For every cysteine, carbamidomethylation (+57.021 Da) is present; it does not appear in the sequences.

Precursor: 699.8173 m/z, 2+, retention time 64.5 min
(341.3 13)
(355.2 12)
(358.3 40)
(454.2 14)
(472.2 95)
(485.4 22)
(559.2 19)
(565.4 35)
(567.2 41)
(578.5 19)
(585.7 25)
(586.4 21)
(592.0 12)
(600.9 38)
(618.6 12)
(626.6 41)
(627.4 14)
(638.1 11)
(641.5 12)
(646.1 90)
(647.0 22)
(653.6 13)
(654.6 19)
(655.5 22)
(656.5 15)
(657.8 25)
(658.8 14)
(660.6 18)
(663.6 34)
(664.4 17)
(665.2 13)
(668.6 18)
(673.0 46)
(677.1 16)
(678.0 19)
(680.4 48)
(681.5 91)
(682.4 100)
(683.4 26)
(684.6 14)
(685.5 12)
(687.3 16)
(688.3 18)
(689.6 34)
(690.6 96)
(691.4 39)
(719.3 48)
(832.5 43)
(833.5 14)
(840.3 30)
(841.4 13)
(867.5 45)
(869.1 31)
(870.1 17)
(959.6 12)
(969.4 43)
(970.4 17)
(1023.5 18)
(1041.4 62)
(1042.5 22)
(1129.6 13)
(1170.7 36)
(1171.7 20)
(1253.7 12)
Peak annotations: 690.6 (precursor-H2O++), 472.2 (y4), 1041.4 (b9), 680.4 (b6), 719.3 (y6), 832.5 (y7), 969.4 (y8), 567.2 (b5), 358.3 (y3), 600.9 (y10++), 565.4 (y9++), 840.3 (b7), 1042.5 (b9 M+1), 485.4 (y8++), 559.2 (y5), 1023.5 (b9-H2O), 970.4 (y8 M+1), 454.2 (y4-H2O), 833.5 (y7 M+1), 841.4 (b7 M+1), 1129.6 (y9)
Best candidate: (fo)-GIACHICSNPNK
How sure: very likely, 85%
Also possible: anything else, long shot, 15%
Modified residues: formylation on the N-terminus
Theoretical neutral mass: 1397.6180 Da
Bonds covered: 8 of 11
Organism: Homo sapiens
Observed mass: 1397.620 Da
Order taken from the database: G1-I2, P10-K12

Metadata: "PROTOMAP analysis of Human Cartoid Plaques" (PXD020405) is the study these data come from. The analysed material came from Homo sapiens. The sample: material: carotid atherosclerotic plaque tissue; clinical group: carotid atherosclerosis; method: SDS-PAGE in-gel tryptic digest, label-free LC-MS/MS; fraction: gel band 1. enzyme=trypsin. Ion dissociation was performed by CID. Low-resolution MS/MS; allow 0.5 m/z on fragment masses.